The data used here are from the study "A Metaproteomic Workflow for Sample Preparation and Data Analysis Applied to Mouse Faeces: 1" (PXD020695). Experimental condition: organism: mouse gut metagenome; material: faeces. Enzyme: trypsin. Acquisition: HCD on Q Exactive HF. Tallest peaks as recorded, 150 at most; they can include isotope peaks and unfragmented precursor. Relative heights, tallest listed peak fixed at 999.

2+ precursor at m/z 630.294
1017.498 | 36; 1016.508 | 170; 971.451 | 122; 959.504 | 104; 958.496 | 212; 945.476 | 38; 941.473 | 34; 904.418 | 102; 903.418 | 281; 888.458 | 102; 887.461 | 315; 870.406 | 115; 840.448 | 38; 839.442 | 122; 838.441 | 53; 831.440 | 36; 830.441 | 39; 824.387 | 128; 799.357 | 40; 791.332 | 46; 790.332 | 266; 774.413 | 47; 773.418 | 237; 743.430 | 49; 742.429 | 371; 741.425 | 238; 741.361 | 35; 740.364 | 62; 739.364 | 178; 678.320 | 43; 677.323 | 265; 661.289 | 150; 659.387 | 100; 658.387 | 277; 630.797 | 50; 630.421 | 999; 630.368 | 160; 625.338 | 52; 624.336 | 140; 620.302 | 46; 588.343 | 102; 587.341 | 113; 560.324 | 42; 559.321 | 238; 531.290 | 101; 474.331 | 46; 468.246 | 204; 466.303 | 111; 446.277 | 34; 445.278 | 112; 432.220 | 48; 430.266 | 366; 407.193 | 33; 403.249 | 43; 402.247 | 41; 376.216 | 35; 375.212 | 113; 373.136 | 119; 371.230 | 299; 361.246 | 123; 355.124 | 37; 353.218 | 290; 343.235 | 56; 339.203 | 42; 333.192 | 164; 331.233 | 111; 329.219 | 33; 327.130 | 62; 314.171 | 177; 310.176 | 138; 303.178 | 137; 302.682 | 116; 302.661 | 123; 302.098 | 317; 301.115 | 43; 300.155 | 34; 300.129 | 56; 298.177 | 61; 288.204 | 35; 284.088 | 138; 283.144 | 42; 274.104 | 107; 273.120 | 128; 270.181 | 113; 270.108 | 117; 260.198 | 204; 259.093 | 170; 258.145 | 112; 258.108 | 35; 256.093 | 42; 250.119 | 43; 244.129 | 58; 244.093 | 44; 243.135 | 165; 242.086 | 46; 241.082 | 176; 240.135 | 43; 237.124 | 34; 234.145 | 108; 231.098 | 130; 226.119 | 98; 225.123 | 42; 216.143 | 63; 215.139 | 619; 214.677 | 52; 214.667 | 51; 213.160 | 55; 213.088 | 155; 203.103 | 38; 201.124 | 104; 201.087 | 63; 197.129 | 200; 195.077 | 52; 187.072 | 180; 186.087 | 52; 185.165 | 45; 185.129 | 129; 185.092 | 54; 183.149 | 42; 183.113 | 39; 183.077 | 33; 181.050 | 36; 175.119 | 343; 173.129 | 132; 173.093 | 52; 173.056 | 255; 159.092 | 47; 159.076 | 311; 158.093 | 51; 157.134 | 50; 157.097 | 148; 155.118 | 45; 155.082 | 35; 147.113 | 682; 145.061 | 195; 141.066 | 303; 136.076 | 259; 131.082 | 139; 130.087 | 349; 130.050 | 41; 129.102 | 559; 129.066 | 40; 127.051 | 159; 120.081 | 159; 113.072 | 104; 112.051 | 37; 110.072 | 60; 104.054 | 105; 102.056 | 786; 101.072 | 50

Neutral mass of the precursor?
Multiplying (m/z − 1.00728) by 2 gives a neutral mass of 1258.573 Da.

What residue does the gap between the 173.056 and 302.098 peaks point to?
Observed 129.042, residue mass 129.043, matched to glutamate (E).

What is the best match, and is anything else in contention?
N[+0.9840]GEANDVNNALK, probability 98%

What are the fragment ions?
102.056: immonium E, 129.102: y1-H2O+, 130.087: y1-NH3+, 145.061: a2+, 147.113: y1+, 173.056: b2+, 258.108: internal GEA, 260.198: y2+, 274.104: a3+, 284.088: b3-H2O+, 300.129: internal NNA, 301.115: internal AND, 302.098: b3+, 331.233: y3+, 355.124: b4-H2O+, 373.136: b4+, 445.278: y4+, 446.277: y4+ isotope, 559.321: y5+, 560.324: y5+ isotope, 658.387: y6+, 659.387: y6+ isotope, 773.418: y7+, 887.461: y8+, 888.458: y8+ isotope, 941.473: y9-NH3+, 958.496: y9+, 959.504: y9+ isotope

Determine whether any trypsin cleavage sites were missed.
Missed cleavages: none.

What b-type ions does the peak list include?
b2, b3 and b4.